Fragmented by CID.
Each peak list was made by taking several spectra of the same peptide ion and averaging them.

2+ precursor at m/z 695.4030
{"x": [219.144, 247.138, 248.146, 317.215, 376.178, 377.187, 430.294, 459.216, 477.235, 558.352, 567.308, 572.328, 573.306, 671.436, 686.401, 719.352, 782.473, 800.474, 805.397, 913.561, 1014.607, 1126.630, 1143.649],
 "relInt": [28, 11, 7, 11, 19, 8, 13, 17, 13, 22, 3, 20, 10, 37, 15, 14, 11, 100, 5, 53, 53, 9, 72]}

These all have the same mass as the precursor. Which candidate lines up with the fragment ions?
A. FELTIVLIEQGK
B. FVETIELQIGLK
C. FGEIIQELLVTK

Select B (FVETIELQIGLK). The b and y ion matches total 0 for A, 13 for B and 0 for C.

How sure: confident, 99%
Peak annotations: {"219.144": "a_2", "247.138": "b_2", "317.215": "y_3", "376.178": "b_3", "377.187": "b_3 isotope", "430.294": "y_4", "459.216": "b_4-H2O", "477.235": "b_4", "558.352": "y_5", "572.328": "y_10 2+", "671.436": "y_6", "719.352": "b_6", "782.473": "y_7-H2O", "800.474": "y_7", "913.561": "y_8", "1014.607": "y_9", "1126.630": "y_10-NH3", "1143.649": "y_10"}